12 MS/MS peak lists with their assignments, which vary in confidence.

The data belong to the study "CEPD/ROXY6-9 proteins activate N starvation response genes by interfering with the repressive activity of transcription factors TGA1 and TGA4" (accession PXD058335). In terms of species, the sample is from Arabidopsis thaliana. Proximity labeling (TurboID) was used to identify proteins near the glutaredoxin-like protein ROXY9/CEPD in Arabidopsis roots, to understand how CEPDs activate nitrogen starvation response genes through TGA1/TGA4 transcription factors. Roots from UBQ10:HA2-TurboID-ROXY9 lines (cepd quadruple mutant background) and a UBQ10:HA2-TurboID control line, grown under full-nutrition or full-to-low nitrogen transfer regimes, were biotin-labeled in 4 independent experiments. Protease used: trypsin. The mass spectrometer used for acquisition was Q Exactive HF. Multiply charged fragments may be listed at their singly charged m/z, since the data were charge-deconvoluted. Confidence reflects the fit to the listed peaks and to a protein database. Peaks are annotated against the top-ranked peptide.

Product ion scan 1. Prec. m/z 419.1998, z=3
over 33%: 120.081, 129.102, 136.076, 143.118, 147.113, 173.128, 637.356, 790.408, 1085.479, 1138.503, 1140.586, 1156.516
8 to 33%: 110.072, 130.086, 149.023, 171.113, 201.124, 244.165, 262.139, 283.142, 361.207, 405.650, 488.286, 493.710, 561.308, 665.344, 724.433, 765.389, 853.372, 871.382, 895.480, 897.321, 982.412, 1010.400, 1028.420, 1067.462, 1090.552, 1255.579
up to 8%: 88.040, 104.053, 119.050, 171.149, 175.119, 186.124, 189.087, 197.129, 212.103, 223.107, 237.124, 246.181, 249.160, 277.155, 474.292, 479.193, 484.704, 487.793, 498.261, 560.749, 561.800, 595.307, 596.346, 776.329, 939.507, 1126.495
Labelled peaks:
y11 1156.516
y1-H2O 129.102
y11-H2O 1138.503
y10 1085.479
a2 143.118
y1 147.113
precursor 1255.579
y1-NH3 130.086
y10-H2O 1067.462
b2 171.113
y8 871.382
y8-H2O 853.372
b9 897.321
y9 2+ 493.710
y9-H2O 2+ 484.704
immonium D 88.040
y2 246.181
Peptide call: VAVDGQSDSIVK and a calcium ion in place of two protons (+37.947 Da), position not fixed by the fragments - highly likely

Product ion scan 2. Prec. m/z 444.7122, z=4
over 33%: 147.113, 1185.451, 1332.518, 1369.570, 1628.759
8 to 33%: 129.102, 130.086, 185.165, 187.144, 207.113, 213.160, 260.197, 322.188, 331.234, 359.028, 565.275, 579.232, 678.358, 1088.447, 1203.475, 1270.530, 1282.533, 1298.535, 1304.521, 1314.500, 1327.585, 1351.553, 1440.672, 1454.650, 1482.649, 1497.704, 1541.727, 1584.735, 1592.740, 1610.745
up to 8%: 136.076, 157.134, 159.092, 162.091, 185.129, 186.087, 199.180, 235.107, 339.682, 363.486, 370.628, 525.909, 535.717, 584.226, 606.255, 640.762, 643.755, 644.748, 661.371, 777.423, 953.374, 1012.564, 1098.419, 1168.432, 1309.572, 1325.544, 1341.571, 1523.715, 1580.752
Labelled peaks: no assignments
Peptide call: no confident match

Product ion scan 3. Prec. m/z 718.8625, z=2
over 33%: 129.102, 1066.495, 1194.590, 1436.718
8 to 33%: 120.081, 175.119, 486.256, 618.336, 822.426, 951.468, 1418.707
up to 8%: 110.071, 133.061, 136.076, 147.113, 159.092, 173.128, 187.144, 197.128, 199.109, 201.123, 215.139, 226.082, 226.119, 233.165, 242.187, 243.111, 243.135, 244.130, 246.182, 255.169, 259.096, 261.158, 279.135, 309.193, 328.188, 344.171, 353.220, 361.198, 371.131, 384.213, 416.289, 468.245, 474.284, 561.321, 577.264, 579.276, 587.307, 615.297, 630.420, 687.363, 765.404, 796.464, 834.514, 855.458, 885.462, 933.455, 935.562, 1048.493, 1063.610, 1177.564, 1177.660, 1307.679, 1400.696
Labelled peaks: no assignments
Peptide call: unassigned

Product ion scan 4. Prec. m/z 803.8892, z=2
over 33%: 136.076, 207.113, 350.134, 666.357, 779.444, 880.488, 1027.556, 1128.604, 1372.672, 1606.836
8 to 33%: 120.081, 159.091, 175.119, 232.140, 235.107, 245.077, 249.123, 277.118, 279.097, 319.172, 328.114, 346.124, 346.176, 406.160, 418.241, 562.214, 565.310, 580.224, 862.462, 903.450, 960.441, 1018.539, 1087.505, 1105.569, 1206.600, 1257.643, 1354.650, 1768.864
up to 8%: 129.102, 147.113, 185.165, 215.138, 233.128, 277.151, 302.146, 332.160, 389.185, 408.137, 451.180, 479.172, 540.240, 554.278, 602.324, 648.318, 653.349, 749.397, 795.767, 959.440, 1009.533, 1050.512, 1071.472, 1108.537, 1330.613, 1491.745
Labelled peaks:
y8 880.488
y9 1027.556
y6 666.357
y10 1128.604
immonium Y 136.076
a2 207.113
y12 1372.672
y7 779.444
b3 350.134
y3 319.172
y5 565.310
b2 235.107
y11 1257.643
immonium F 120.081
internal N[+0.9840]E 245.077
y4 418.241
internal TF 249.123
y2 232.140
internal N[+0.9840]ET 346.124
internal YN[+0.9840] 279.097
y1 175.119
internal N[+0.9840]ET-H2O 328.114
b5-H2O 562.214
y12-H2O 1354.650
b5 580.224
a4 451.180
internal YN[+0.9840]E 408.137
b4 479.172
internal TL 215.138
y3-NH3 302.146
Peptide call: AYN[+0.9840]ETFTLTFVSGR - almost certain
Calculated monoisotopic mass: 1605.7675 Da; Bonds covered: 12 of 13; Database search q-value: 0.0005

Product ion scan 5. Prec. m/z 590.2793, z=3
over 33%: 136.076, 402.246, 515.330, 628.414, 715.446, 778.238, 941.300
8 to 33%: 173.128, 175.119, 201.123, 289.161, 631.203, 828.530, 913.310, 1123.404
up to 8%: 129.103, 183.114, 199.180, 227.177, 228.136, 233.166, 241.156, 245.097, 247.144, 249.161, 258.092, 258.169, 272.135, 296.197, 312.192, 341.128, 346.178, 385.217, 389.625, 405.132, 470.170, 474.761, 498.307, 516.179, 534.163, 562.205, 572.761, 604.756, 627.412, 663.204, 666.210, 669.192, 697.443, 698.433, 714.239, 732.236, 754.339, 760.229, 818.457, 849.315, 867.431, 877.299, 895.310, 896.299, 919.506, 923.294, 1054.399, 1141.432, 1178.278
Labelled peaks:
y6 715.446
y4 515.330
y3 402.246
b6 778.238
immonium Y 136.076
b7 941.300
y5 628.414
b9-H2O 1123.404
y2 289.161
internal LS-CO 173.128
y1 175.119
internal LS 201.123
a7 913.310
y7 828.530
internal PC[+57.0215]T[+27.9949]ED 631.203
b7-CH4SO 877.299
y2-NH3 272.135
internal LI-CO 199.180
internal PC[+57.0215]T[+27.9949]E 516.179
b6-CH4SO 714.239
y3-NH3 385.217
b6-H2O 760.229
b7-H2O 923.294
y4 2+ 258.169
internal LI 227.177
internal LS-H2O 183.114
b2 245.097
internal PC[+57.0215] 258.092
internal LN 228.136
y4-NH3 498.307
b4-CH4SO 470.170
b3-CH4SO 341.128
Peptide call: M[+15.9949]PC[+57.0215]T[+27.9949]EDYLSLILNR - about even; or [+27.9949]-M[+15.9949]PC[+57.0215]TEDYLSLILNR - less likely

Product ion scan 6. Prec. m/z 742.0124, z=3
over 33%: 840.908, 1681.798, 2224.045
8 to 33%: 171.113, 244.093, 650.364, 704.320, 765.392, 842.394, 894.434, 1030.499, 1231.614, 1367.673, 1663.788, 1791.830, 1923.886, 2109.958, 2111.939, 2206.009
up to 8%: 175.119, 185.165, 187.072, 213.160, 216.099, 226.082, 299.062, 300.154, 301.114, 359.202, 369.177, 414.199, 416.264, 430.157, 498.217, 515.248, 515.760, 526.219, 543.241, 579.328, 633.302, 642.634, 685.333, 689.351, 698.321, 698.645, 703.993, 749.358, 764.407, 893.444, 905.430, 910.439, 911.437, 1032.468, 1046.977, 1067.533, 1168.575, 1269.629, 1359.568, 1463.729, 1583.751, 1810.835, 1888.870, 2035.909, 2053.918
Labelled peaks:
y15 2+ 840.908
y19 2109.958
y17 1923.886
y16-H2O 1791.830
y9 1030.499
y6 650.364
y15-NH3 1663.788
y12 1367.673
b2 171.113
y19 3+ 703.993
b5 543.241
y18-NH3 2035.909
y14 1583.751
internal GENE 430.157
internal GEN 301.114
y5 579.328
y1 175.119
y8 893.444
b4 414.199
b3 300.154
y19-NH3 2+ 1046.977
y7 764.407
y16 2+ 905.430
y9 2+ 515.760
y4 416.264
b5-NH3 526.219
a5 515.248
Peptide call: IGENEPSEHSIHENAYGLAR as its M+1 isotope - more likely than not; or IGEN[+0.9840]EPSEHSIHENAYGLAR - less likely

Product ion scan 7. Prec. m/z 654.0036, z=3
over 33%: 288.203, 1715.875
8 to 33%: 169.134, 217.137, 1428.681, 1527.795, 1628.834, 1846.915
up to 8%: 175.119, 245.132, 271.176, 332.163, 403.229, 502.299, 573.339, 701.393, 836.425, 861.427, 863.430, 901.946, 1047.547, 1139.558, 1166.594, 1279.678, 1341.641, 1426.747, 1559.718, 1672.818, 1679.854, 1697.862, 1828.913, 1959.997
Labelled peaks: no assignments
Peptide call: unknown

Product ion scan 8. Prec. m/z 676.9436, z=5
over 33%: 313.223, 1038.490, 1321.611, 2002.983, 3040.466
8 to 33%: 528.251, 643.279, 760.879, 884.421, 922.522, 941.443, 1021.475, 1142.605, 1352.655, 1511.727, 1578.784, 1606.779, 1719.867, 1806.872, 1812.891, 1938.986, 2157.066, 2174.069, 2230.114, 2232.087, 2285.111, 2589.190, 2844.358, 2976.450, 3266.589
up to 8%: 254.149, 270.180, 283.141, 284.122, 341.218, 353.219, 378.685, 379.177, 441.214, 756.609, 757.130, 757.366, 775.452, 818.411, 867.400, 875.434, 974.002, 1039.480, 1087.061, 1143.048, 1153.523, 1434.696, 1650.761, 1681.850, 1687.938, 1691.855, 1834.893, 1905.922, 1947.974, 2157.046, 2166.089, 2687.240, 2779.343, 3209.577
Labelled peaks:
y28 3040.466
y9 1038.490
y12 1321.611
a4 313.223
y26 2844.358
y5 643.279
y28-H2O 2+ 1511.727
y4 528.251
y8 941.443
y7 884.421
y9-NH3 1021.475
y23 2589.190
y13 1434.696
b4 341.218
internal PVGV 353.219
y6 2+ 378.685
internal PAD 284.122
internal PGQ 283.141
y7-NH3 867.400
internal VVA 270.180
y10 1153.523
internal PVG 254.149
Peptide call: LGGIPVGVVAVETQTVM[+15.9949]QIIPADPGQLDSHER + a potassium ion in place of a proton (+37.956 Da) (site open) - about even

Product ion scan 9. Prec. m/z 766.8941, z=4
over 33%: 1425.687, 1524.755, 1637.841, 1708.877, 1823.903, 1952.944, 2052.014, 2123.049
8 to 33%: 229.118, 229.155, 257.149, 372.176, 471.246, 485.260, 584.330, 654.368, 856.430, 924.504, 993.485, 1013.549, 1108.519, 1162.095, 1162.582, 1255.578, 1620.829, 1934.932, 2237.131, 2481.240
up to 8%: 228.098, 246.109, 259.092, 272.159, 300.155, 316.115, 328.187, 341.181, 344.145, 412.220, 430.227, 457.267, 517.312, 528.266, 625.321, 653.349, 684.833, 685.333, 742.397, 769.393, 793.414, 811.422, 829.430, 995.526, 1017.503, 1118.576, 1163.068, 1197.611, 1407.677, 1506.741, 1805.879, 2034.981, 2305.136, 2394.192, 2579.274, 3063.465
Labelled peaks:
y12 1425.687
y17 1952.944
y18 2052.014
y19 2123.049
y13 1524.755
y16 1823.903
y14 1637.841
y15 1708.877
b3 372.176
a2 229.155
y17-H2O 1934.932
y23 2481.240
y10 1255.578
y8 993.485
b2 257.149
y5 654.368
b9-H2O 924.504
b10 1013.549
internal E[+14.0157]DLV 471.246
y7 856.430
internal DL 229.118
y9 1108.519
b4 485.260
y21 2+ 1162.095
b5 584.330
y12-H2O 1407.677
b8 829.430
a4 457.267
y20 2+ 1118.576
y11 2+ 13C 685.333
internal DLV 328.187
y16-H2O 1805.879
internal E[+14.0157]D 259.092
b8-H2O 811.422
y22 2394.192
y13-H2O 1506.741
y11 2+ 684.833
internal ASL 272.159
b7 742.397
y6 769.393
y18-NH3 2034.981
internal EDA 316.115
y22 2+ 1197.611
internal VED 344.145
internal SAS-H2O 228.098
internal AVE 300.155
b6-H2O 653.349
y4 517.312
internal SAS 246.109
y18-H2O 2+ 1017.503
y21-H2O 2305.136
Peptide call: IE[+14.0157]DLVSASLAVEDALVGLFDHSDHTLQR - highly likely
Calculated monoisotopic mass: 3063.5513 Da; Bonds covered: 23 of 27; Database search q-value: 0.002

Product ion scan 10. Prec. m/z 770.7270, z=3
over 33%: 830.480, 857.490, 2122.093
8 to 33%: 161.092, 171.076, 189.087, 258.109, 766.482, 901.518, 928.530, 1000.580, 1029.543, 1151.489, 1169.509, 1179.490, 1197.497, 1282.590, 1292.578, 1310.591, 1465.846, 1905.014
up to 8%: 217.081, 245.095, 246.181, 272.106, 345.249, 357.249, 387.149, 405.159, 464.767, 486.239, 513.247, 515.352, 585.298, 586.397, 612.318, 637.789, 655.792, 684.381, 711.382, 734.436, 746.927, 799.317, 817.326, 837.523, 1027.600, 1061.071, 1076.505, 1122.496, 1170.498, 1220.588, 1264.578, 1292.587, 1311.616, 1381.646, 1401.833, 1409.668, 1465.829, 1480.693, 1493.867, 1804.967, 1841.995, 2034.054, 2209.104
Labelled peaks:
y8 830.480
y21 2122.093
y9 901.518
y8-CH4SO 766.482
b12 1197.497
b2 189.087
a2 161.092
a13 1282.590
b12-H2O 1179.490
b13 1310.591
a12 1169.509
y10 1000.580
b3-H2O 258.109
b13-H2O 1292.578
b2-H2O 171.076
y18 1804.967
y6 586.397
y2 246.181
y22 2209.104
b4-H2O 387.149
b15 1480.693
y15 1493.867
y9-CH4SO 837.523
y5 515.352
b8 817.326
b14 1409.668
internal SE 217.081
internal PM[+15.9949]AGL 486.239
b4 405.159
b8-H2O 799.317
internal PM[+15.9949] 245.095
y3 345.249
b13 2+ 655.792
Peptide call: TSSETSSHPPGT[+27.9949]IVAPM[+15.9949]AGLVVK - about even; or TSSETS[+27.9949]SHPPGTIVAPM[+15.9949]AGLVVK - less likely; or TSSETSS[+27.9949]HPPGTIVAPM[+15.9949]AGLVVK - less likely

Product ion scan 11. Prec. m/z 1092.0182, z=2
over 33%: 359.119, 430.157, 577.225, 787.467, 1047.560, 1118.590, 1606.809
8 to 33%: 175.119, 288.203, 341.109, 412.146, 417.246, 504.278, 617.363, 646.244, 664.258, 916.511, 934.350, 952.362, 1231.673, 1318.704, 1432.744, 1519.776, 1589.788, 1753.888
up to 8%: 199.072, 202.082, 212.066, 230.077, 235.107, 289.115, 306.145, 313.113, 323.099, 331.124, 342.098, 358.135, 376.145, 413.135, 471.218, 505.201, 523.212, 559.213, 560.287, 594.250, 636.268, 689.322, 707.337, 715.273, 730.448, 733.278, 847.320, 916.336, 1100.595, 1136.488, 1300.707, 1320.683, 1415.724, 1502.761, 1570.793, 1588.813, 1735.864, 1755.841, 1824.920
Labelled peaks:
b4 430.157
y10 1118.590
y15 1606.809
b3 359.119
y9 1047.560
b5 577.225
y7 787.467
y14 1519.776
y5 617.363
y4 504.278
y8 916.511
y13 1432.744
y12 1318.704
y11 1231.673
b3-H2O 341.109
b6 664.258
y2 288.203
b4-H2O 412.146
b9 952.362
b9-H2O 934.350
y16 1753.888
y15-NH3 1589.788
b6-H2O 646.244
y3 417.246
y1 175.119
b7-H2O 733.278
y14-NH3 1502.761
y17 1824.920
b2 230.077
b4-NH3 413.135
y13-NH3 1415.724
y6 730.448
b5-H2O 559.213
b2-H2O 212.066
b8-H2O 847.320
internal SSNS 376.145
y15-H2O 1588.813
y16-H2O 1735.864
a3 331.124
a2 202.082
internal AFS 306.145
internal FS 235.107
b11 1136.488
internal SSN 289.115
Peptide call: [+27.9949]-NSEAFSSNSIAMEGILSELR - about even; or NS[+27.9949]EAFSSNSIAMEGILSELR - less likely

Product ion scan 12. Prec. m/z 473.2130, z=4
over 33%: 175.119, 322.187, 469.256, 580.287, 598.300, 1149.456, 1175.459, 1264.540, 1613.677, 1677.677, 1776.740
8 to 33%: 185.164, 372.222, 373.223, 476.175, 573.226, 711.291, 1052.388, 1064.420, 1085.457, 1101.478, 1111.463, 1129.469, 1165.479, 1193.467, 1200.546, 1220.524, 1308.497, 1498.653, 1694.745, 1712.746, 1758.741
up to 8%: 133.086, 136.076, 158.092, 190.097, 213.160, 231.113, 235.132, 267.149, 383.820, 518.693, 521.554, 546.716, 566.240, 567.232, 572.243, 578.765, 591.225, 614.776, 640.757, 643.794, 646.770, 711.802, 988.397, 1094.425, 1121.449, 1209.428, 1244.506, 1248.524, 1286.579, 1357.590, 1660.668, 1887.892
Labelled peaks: no assignments
Peptide call: unassigned